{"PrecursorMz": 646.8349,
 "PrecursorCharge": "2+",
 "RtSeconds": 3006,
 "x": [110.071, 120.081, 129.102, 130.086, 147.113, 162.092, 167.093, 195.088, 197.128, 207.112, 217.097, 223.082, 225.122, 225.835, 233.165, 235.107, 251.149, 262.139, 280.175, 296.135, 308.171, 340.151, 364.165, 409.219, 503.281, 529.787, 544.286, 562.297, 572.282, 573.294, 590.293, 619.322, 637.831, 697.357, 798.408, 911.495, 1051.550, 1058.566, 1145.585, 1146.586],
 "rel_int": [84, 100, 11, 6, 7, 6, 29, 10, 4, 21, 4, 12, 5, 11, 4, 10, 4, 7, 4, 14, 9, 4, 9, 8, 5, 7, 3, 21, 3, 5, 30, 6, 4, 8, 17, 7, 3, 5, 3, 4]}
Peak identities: 110.07 = immonium H; 120.08 = immonium F; 129.10 = y1-H2O; 130.09 = y1-NH3; 147.11 = y1; 207.11 = a2; 217.10 = b2-H2O; 235.11 = b2; 262.14 = y2; 280.18 = internal H[Carbamidomethyl]L-CO; 296.14 = internal TH[Carbamidomethyl]; 308.17 = internal H[Carbamidomethyl]L; 364.17 = b3-H2O; 409.22 = internal ITH[Carbamidomethyl]; 503.28 = y4; 529.79 = y8(2+); 573.29 = y9(2+); 637.83 = prec-H2O(2+); 697.36 = y5; 798.41 = y6; 911.50 = y7; 1058.57 = y8; 1145.59 = y9; 1146.59 = y9+i
Proposed sequence: FSFITH[Carbamidomethyl]LQDK
Posterior probability: 0.90
Mods: carbamidomethylation on H6; Elemental formula: C60H89N15O17; Error: -0.6 ppm; Protein match: AT-rich interactive domain-containing protein 2 (ARID2, Q68CP9); Location: 1680-1689; Species: Homo sapiens; Neutral mass: 1291.655 Da

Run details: In terms of species, the sample is from Homo sapiens. Recorded for this sample: strain: Expi293F; material: purified recombinant PBAF complex bound to acetylated nucleosome; treatment: DSS cross-linking with ADP-BeF3. Digestion enzyme: trypsin. Note that the data were acquired on Q Exactive with HCD fragmentation.